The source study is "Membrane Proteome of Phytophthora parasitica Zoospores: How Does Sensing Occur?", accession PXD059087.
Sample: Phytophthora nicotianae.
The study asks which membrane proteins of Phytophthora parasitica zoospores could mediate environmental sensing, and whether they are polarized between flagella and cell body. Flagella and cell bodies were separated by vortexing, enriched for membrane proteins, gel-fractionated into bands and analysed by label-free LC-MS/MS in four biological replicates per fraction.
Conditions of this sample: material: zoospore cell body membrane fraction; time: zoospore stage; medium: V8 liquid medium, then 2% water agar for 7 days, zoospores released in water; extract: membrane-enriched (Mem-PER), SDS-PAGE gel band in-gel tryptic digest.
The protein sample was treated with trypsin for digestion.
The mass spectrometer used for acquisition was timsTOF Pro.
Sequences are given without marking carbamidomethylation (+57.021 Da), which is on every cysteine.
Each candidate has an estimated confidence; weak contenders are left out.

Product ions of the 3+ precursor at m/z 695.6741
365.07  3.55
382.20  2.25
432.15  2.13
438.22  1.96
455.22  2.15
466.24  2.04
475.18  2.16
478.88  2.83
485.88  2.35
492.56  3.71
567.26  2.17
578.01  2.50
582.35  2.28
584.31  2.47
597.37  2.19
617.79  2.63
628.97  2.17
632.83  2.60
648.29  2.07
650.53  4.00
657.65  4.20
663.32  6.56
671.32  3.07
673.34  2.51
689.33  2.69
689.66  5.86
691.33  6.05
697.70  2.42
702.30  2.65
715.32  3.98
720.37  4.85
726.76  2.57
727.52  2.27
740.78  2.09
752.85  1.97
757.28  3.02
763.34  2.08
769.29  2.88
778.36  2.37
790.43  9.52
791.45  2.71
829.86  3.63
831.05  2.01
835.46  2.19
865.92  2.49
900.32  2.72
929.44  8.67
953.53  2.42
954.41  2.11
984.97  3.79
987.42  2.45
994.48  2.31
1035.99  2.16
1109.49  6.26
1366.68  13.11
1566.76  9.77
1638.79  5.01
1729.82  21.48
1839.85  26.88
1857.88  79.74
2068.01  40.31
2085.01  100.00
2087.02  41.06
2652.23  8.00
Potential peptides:
* VQQYEAFEHYTSVIQSR, fairly confident, 90%
Molecular formula: C93H137N25O30 | Calculated mass: 2083.9963 Da | Matched intensity: 53% | Backbone bonds with an ion: 5 of 16 | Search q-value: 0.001 | Measured neutral mass: 2084.000 Da
What each peak is: 648.29 [b5]; 689.66 [precursor-H2O+++]; 929.44 [y15++]; 984.97 [y16-NH3++]; 1366.68 [y11]; 1566.76 [y13]; 1729.82 [y14]; 1839.85 [y15-H2O]; 1857.88 [y15]; 2085.01 [precursor]